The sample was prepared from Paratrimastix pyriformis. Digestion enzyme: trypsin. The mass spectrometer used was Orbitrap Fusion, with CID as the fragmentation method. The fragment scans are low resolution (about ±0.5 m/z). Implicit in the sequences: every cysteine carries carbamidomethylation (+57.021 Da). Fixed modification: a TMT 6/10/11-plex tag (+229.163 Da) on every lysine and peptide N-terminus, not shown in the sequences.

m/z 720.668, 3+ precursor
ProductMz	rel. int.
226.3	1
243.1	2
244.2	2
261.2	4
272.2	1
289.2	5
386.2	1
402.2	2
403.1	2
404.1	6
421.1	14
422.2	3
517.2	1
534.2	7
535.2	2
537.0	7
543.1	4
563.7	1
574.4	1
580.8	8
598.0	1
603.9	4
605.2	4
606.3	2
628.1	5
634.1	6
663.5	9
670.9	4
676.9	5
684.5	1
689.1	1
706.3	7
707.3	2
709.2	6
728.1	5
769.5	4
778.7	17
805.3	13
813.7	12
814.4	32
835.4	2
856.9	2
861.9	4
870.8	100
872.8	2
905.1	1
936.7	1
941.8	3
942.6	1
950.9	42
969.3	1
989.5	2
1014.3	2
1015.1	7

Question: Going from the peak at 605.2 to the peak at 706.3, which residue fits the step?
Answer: The observed gap, 101.1, agrees with the residue mass of threonine (T), 101.0.

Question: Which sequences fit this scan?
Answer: EDAEMIAHQAETALCQN
Probability correct: 99%
Next best: none found

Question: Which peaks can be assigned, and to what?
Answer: b14^2 (870.8) | b15^2 (950.9) | b12^2 (778.7) | y3 (421.1) | b5 (805.3) | b13^2 (813.7) | b10^2 (663.5) | y4 (534.2) | y6 (706.3) | y3-NH3 (404.1) | y2 (261.2) | y5 (605.2) | y3 13C (422.2) | y6 13C (707.3) | y4 13C (535.2)

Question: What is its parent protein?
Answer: Ribosome production factor 1 (PAPYR_6219, A0ABQ8UI52), residues 785 to 801.

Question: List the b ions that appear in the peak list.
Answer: b5, b10, b12, b13, b14 and b15.

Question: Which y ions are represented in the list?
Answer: y2, y3, y4, y5 and y6.